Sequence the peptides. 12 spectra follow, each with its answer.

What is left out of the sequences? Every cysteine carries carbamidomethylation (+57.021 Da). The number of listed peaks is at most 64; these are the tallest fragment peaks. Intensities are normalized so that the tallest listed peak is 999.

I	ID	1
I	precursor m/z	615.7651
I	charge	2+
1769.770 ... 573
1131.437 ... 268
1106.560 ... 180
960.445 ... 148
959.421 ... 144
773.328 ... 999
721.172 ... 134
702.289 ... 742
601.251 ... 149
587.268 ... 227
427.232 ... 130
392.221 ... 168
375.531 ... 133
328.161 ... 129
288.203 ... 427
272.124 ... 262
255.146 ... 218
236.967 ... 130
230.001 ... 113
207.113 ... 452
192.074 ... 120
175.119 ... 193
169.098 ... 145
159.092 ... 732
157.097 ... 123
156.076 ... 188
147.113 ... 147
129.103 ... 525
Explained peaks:
156.08: y1 +H
328.16: y3 +TA
427.23: y4 +V
587.27: y5 +C
702.29: y6 +D
773.33: y7 +A
959.42: y8 +W
1131.44: y10 +GD
157.10: b2 +VG
272.12: b3 +D
129.10: a2
159.09: imm W
Proposed sequence: VGDWADCVTAH
Probability: 99%
Theoretical neutral mass: 1229.5135 Da; Backbone bonds with an ion: 9 of 10; Cleavage: one end was not made by the enzyme

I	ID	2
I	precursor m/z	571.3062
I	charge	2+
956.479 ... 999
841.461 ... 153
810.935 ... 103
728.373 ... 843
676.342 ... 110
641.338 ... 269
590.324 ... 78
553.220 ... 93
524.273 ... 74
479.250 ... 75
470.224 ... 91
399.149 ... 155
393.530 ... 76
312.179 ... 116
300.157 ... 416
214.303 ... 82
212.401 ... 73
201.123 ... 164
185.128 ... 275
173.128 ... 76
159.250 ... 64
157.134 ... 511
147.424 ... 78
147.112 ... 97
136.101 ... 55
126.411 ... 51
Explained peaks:
312.18: y2 +HR
641.34: y5 +SLE
728.37: y6 +S
841.46: y7 +L
956.48: y8 +D
185.13: b2 +AL
300.16: b3 +D
470.22: y8-NH3²⁺
157.13: a2
173.13: internal-LS-CO
201.12: internal-LS
Proposed sequence: ALDLSSLEHR with an M+1 precursor
Probability: 99%
Theoretical neutral mass: 1139.5935 Da; Backbone bonds with an ion: 5 of 9; Protein: Formin-like protein 6 isoform X1 (LOC113497128, A0A7E5VVG4)

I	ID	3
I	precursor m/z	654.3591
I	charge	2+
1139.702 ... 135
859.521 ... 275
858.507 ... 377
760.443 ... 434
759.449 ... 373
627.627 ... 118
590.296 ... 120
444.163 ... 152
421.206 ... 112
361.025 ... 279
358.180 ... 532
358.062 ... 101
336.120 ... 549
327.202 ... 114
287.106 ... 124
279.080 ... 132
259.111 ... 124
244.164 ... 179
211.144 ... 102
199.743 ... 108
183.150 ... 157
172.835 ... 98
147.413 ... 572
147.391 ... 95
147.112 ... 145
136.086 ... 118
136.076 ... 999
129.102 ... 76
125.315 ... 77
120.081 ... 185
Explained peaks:
147.11: y1 +K
244.16: y2 +P
759.45: y7
858.51: y8 +V
336.12: b3 +YGD
129.10: y1-H2O
136.08: imm Y
Proposed sequence: YGDIVALIMSPK with an M+1 precursor
Probability: 90%
Theoretical neutral mass: 1305.7003 Da; Backbone bonds with an ion: 5 of 11; Protein: DnaJ homolog subfamily C member 17 (LOC113495546, A0A7E5VP39)

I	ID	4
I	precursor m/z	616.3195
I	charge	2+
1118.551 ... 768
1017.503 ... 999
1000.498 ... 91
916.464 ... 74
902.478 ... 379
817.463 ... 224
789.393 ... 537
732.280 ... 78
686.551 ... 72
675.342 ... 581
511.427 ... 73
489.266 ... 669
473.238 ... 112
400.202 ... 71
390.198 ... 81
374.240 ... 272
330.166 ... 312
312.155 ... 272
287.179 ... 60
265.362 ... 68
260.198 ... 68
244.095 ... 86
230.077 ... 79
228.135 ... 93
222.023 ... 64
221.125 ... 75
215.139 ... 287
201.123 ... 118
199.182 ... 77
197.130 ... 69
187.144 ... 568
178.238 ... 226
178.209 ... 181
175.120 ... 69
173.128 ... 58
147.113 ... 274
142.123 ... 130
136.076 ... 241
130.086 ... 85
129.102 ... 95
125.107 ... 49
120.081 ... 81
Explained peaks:
147.11: y1 +K
260.20: y2 +I
374.24: y3 +N
489.27: y4 +N(deam)
675.34: y5 +W
789.39: y6 +N
902.48: y7 +L
1017.50: y8 +D
1118.55: y9 +T
215.14: b2 +LT
330.17: b3 +D
129.10: y1-H2O
130.09: y1-NH3
197.13: b2-H2O
312.16: b3-H2O
187.14: a2
228.14: internal-LN
230.08: internal-N(deam)N
Proposed sequence: LTDLNWN(deam)NIK
Probability: 95%
Theoretical neutral mass: 1230.6245 Da; Backbone bonds with an ion: 9 of 9

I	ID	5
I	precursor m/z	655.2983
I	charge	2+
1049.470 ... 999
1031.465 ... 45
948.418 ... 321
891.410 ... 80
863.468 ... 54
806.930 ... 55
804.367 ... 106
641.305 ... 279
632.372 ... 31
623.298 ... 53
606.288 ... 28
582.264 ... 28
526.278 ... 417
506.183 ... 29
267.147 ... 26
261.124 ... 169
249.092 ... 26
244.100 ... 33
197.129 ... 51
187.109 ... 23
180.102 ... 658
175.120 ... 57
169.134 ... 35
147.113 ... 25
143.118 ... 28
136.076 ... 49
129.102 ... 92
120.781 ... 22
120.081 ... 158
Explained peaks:
175.12: y1 +R
526.28: y4 +GFF
641.31: y5 +N(deam)
804.37: y6 +Y
891.41: y7 +S
948.42: y8 +G
1049.47: y9 +T
261.12: b2 +LM(ox)
1031.47: y9-H2O
197.13: b2-CH4SO
623.30: parent-CH4SO²⁺
249.09: internal-M(ox)T
120.08: imm F
136.08: imm Y
Proposed sequence: LM(ox)TGSYN(deam)GFFR
Probability: 99%
Theoretical neutral mass: 1308.5809 Da; Backbone bonds with an ion: 7 of 10

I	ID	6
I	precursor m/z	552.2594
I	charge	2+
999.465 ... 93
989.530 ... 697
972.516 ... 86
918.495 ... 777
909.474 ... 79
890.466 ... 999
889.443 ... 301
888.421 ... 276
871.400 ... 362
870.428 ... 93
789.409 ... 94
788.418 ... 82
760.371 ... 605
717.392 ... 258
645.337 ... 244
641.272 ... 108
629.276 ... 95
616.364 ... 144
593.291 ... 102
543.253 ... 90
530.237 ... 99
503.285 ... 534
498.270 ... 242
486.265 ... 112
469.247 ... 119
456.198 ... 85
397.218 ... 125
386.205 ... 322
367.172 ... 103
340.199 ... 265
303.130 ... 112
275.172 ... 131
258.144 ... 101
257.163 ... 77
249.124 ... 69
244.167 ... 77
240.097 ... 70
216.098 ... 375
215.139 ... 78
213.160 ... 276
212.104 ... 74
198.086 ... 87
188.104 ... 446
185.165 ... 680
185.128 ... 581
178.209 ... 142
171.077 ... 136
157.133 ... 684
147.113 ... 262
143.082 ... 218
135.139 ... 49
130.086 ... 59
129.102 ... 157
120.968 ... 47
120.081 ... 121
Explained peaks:
340.20: y3 +HAL
397.22: y4 +G
498.27: y5 +T
645.34: y6 +F
760.37: y7 +D
888.42: y8 +Q
216.10: b2 +NT
185.13: y2-H2O
871.40: y8-NH3
198.09: b2-H2O
188.10: a2
543.25: parent-H2O²⁺
367.17: internal-TGHA
120.08: imm F
Proposed sequence: NTQDFTGHAL
Probability: 99%
Theoretical neutral mass: 1102.5043 Da; Backbone bonds with an ion: 6 of 9; Cleavage: one end was not made by the enzyme

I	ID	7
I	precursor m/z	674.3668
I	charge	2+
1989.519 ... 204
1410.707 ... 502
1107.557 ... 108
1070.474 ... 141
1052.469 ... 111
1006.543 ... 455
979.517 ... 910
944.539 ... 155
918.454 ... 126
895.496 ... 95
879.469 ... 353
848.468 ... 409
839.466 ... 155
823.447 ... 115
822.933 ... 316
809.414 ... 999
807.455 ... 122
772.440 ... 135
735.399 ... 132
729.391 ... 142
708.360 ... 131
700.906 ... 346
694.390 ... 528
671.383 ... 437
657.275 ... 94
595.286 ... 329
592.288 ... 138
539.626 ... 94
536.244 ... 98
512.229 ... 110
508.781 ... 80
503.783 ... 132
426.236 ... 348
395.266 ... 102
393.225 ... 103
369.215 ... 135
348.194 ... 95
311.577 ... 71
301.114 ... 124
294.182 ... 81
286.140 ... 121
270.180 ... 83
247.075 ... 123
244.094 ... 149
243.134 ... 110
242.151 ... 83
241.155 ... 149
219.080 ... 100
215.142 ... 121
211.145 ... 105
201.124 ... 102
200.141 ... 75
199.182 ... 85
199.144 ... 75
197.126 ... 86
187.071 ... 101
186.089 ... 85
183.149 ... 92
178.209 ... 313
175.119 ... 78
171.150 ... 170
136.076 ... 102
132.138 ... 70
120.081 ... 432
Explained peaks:
175.12: y1 +R
393.23: y3 +FA
595.29: y5 +SD
708.36: y6 +I
809.41: y7 +T
979.52: y9 +GL
241.16: b2 +(fo)-IV
369.22: b3 +Q
426.24: b4 +G
823.45: b8-NH3
120.08: imm F
Proposed sequence: (fo)-IVQGLTISDFAR
Probability: 85%
Theoretical neutral mass: 1346.7194 Da; Backbone bonds with an ion: 8 of 11; Protein: Malate dehydrogenase (LOC113497832, A0A7E5VZ65)

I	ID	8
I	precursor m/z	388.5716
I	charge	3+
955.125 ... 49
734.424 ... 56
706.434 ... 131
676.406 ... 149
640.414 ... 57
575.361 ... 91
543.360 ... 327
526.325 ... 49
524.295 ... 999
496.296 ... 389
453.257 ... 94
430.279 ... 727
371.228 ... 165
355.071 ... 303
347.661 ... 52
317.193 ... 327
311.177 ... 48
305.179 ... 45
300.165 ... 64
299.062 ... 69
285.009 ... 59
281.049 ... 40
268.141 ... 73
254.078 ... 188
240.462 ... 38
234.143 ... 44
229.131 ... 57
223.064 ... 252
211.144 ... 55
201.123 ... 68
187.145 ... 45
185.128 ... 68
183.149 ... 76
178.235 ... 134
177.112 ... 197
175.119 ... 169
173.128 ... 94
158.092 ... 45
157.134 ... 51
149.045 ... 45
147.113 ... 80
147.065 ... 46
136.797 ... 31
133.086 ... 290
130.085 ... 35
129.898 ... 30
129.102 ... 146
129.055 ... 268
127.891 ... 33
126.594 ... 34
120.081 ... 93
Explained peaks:
175.12: y1 +R
317.19: y3 +AA
430.28: y4 +L
543.36: y5 +L
640.41: y6 +P
453.26: b4
524.30: b5 +A
311.18: b6²⁺ +P
734.42: b7 +L
158.09: y1-NH3
229.13: y2-NH3
300.17: y3-NH3
268.14: b2-NH3
496.30: a5
706.43: a7
157.13: internal-LA-CO
183.15: internal-PL-CO
185.13: internal-LA
211.14: internal-PL
Proposed sequence: QRPAAPLLAAR
Probability: 99%
Theoretical neutral mass: 1162.6935 Da; Backbone bonds with an ion: 6 of 10

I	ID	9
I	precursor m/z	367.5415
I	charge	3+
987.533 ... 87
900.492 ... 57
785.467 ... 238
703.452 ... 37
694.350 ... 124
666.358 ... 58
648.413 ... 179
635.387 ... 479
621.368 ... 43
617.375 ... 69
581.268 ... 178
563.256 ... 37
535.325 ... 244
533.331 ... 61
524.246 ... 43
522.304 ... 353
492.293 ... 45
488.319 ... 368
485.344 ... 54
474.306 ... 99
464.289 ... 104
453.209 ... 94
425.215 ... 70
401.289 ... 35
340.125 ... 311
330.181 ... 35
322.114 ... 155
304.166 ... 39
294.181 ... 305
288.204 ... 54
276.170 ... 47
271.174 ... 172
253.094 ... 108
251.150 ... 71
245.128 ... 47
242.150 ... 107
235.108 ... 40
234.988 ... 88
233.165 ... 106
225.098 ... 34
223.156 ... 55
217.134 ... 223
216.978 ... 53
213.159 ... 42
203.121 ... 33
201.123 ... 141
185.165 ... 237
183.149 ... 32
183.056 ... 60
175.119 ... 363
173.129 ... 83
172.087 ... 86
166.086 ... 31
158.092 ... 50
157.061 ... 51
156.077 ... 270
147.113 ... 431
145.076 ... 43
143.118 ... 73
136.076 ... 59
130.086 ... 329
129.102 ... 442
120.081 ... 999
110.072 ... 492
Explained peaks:
147.11: y1 +K
294.18: y2 +F
464.29: y4 +GL
535.33: y5 +A
648.41: y6 +L
785.47: y7 +H
900.49: y8 +N(deam)
987.53: y9 +S
201.12: b2 +LS
453.21: b4 +N(deam)H
694.35: b7 +LAG
129.10: y1-H2O
130.09: y1-NH3
276.17: y2-H2O
173.13: a2
425.22: a4
666.36: a7
223.16: internal-HL-CO
225.10: internal-N(deam)H-CO
242.15: internal-LAG
251.15: internal-HL
253.09: internal-N(deam)H
322.11: internal-SN(deam)H-H2O
340.13: internal-SN(deam)H
110.07: imm H
120.08: imm F
Proposed sequence: LSN(deam)HLAGLFK
Probability: 99%
Theoretical neutral mass: 1099.6026 Da; Backbone bonds with an ion: 9 of 9

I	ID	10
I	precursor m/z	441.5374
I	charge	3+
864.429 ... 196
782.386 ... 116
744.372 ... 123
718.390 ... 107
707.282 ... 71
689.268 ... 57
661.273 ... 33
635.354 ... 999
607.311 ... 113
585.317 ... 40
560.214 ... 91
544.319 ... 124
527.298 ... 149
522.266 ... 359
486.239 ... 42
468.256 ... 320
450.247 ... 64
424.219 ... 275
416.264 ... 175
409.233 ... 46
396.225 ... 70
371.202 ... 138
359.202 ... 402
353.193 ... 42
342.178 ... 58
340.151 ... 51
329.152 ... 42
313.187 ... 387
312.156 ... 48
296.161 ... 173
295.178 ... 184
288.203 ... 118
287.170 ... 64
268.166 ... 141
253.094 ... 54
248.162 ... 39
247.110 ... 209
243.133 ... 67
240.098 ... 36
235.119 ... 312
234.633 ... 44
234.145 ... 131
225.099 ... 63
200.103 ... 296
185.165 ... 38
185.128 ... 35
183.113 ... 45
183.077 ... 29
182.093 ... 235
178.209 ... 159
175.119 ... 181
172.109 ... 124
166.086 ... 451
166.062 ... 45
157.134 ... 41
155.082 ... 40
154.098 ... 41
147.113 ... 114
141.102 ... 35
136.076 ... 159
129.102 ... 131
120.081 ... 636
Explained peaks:
147.11: y1 +K
234.15: y2 +S
371.20: y3 +H
468.26: y4 +P
234.63: y4²⁺
522.27: y9²⁺
560.21: b5
707.28: b6 +F
129.10: y1-H2O
353.19: y3-H2O
450.25: y4-H2O
689.27: b6-H2O
120.08: imm F
136.08: imm Y
Proposed sequence: YDHGSFFPHSK with an M+1 precursor
Probability: 99%
Theoretical neutral mass: 1320.5887 Da; Backbone bonds with an ion: 7 of 10; Protein: Histone deacetylase 6 isoform X1 (LOC113502051, A0A7E5WEV6)

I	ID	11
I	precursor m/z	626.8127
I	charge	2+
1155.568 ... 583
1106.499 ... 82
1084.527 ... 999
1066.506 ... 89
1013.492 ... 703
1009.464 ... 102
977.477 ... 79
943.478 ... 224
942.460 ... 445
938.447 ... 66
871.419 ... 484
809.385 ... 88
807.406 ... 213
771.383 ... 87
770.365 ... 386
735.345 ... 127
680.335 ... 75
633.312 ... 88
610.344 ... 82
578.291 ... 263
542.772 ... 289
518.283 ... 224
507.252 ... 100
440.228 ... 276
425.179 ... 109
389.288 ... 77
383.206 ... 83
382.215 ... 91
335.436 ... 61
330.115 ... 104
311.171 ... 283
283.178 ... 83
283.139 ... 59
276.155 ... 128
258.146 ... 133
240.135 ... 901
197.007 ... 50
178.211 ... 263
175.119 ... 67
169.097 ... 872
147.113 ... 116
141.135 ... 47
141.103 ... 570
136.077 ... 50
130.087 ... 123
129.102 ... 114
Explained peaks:
147.11: y1 +K
276.16: y2 +E
518.28: y4 +LE
633.31: y5 +D
770.37: y6 +H
871.42: y7 +T
942.46: y8 +A
1013.49: y9 +A
507.25: y9²⁺
1084.53: y10 +A
542.77: y10²⁺
1155.57: y11 +A
578.29: y11²⁺
169.10: b2 +PA
240.14: b3 +A
311.17: b4 +A
382.22: b5 +A
735.35: b8 +THD
977.48: b10 +LE
1106.50: b11 +E
129.10: y1-H2O
130.09: y1-NH3
258.15: y2-H2O
1066.51: y10-H2O
141.10: a2
283.18: a4
425.18: internal-ATHD
Proposed sequence: PAAAATHDLEEK
Probability: 99%
Theoretical neutral mass: 1251.6095 Da; Backbone bonds with an ion: 10 of 11; Protein: Protein 4.1 homolog isoform X1 (LOC113494423, A0A7E5VJS5); Cleavage: one end was not made by the enzyme

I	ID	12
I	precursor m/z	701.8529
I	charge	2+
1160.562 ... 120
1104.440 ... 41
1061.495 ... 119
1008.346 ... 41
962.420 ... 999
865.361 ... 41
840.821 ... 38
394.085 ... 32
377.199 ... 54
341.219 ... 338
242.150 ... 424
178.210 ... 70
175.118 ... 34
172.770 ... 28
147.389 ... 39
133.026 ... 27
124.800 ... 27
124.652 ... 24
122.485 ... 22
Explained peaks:
175.12: y1 +R
865.36: y9
962.42: y10 +P
1061.50: y11 +V
1160.56: y12 +V
242.15: b2 +LQ
341.22: b3 +V
Proposed sequence: LQVVPSGASSDGER with an M+1 precursor
Probability: 90%
Theoretical neutral mass: 1400.6896 Da; Backbone bonds with an ion: 5 of 13; Protein: Iroquois-class homeodomain protein IRX-5-like isoform X1 (LOC113505420, A0A7E5WTL4)

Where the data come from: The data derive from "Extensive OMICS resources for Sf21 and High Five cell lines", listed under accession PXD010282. Species listed for the study: Spodoptera frugiperda and Trichoplusia ni. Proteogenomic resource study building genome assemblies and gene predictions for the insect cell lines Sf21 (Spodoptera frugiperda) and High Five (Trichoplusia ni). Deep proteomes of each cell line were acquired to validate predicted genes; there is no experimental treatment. Proteins were cut into peptides with trypsin. Multiply charged fragments may be listed at their singly charged m/z, since the data were charge-deconvoluted.